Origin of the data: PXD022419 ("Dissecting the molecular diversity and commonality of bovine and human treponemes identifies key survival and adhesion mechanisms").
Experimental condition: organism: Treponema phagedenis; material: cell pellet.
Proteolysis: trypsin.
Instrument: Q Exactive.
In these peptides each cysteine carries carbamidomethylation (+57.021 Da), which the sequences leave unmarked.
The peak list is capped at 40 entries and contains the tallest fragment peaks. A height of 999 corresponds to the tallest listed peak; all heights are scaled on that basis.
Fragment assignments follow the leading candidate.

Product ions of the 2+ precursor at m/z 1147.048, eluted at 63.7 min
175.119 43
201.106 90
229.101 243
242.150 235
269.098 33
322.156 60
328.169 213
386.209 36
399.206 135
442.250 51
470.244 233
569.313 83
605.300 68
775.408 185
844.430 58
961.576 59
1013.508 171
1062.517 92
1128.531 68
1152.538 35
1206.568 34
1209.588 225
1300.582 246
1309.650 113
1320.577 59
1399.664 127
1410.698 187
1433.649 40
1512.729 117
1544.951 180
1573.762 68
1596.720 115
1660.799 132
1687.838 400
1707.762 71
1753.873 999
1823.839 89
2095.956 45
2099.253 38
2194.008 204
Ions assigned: {"201.106": "a2", "229.101": "b2", "242.150": "int VAA", "328.169": "b3", "399.206": "b4", "442.250": "a5", "470.244": "b5", "569.313": "b6", "1320.577": "y11", "1433.649": "y12", "1596.720": "y13", "1707.762": "y14-NH3", "1823.839": "y15"}
Possible identities:
1) PMVAAVQYLDDEEENTIEVK | 0.90
Molecular formula: C99H157N23O37S
Matched intensity: 29%
Bond coverage: 8 of 19
From protein: Lon protease (lon, A0A0B7GSF2)
Protein positions: 164-183
Observed mass: 2292.081 Da